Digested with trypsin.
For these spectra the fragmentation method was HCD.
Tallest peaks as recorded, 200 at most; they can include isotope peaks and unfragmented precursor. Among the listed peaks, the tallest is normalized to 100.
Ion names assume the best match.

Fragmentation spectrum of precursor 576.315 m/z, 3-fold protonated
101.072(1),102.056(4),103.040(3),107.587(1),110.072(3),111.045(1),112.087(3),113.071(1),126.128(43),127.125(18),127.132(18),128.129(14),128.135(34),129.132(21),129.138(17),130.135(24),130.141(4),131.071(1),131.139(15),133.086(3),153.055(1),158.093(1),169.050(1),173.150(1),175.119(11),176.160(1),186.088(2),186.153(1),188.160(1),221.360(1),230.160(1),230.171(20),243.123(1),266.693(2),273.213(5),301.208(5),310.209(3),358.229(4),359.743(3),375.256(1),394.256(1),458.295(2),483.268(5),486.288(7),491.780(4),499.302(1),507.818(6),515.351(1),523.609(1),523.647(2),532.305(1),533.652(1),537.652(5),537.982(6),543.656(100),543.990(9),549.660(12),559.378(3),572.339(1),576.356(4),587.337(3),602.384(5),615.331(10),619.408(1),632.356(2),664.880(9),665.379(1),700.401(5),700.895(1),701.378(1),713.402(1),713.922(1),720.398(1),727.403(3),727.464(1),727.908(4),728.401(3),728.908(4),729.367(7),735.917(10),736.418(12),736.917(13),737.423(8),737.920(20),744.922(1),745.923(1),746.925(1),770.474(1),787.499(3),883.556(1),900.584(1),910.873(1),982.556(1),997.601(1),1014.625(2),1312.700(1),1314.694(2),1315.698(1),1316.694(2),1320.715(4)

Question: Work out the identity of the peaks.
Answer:
immonium Q 101.072
immonium E 102.056
immonium R-NH3 112.087
tag reporter 126.128
tag reporter 127.125
tag reporter 127.132
tag reporter 128.129
tag reporter 128.135
tag reporter 129.132
tag reporter 129.138
tag reporter 130.135
tag reporter 130.141
tag reporter 131.139
y1-NH3+ 158.093
y1+ 175.119
int GQ 186.088
tag ion 230.171
y2++ 266.693
a1+ 273.213
b1+ 301.208
y3++ 310.209
b2+ 358.229
y4++ 359.743
y5-H3PO4++ 394.256
a3+ 458.295
b3+ 486.288
y7-H3PO4++ 507.818
y2-NH3+ 515.351
p-H3PO4+++ 543.656
p-H3PO4+++ M+1 543.990
y8-H3PO4++ 572.339
a4+ 587.337
y3-NH3+ 602.384
b4+ 615.331
y3+ 619.408
y10-H3PO4++ 664.880
y10-H3PO4++ M+1 665.379
y5-H3PO4+ 787.499
y6-H3PO4+ 900.584
y7-H3PO4+ 1014.625

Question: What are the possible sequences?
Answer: {"(+229.16)-AGQENIS(+79.97)VSK(+229.16)R": 0.99}

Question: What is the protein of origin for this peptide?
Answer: Sodium/potassium-transporting ATPase subunit alpha-2 (Atp1a2, Q6PIE5), residues 433 to 443.

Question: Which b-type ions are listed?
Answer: b1, b2, b3 and b4.

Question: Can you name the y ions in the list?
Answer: y1, y2, y3 and y4.